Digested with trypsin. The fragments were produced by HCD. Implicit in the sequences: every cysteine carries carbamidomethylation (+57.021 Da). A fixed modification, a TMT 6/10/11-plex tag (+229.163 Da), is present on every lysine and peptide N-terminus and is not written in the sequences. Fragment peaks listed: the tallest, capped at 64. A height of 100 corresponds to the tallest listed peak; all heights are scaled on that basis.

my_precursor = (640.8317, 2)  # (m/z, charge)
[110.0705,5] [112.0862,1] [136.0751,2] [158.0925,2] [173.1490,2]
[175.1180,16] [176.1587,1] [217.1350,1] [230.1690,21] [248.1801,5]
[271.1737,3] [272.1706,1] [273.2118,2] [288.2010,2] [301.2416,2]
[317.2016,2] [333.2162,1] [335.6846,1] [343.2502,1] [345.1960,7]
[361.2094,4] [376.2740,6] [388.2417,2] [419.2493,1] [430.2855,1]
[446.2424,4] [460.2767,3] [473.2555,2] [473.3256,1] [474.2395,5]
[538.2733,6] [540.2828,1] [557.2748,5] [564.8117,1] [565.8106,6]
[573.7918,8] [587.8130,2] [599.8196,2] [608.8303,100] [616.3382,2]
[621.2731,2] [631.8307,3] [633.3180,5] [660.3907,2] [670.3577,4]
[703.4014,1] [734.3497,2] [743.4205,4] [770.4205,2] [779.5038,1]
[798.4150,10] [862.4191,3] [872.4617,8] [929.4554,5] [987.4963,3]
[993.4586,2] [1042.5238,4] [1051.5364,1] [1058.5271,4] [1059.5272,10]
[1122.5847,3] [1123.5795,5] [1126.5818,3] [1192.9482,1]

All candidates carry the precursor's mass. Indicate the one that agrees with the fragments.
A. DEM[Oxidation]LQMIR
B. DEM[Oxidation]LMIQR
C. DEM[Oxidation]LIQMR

A. Count of matched b and y ions: 10 for A, 6 for B and 6 for C.

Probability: 0.99
Labelled peaks: 112.0862: R-NH3 immonium, 158.0925: y1-NH3, 175.1180: y1, 230.1690: whole tag, 271.1737: y2-NH3, 288.2010: y2, 317.2016: a1, 345.1960: b1, 419.2493: y3, 446.2424: a2, 474.2395: b2, 557.2748: b3-CH4SO, 608.8303: p-CH4SO++, 621.2731: b3, 631.8307: p-H2O++, 660.3907: y5, 670.3577: b4-CH4SO, 734.3497: b4, 743.4205: y6-CH4SO, 798.4150: b5-CH4SO, 862.4191: b5, 872.4617: y7-CH4SO, 929.4554: b6-CH4SO, 993.4586: b6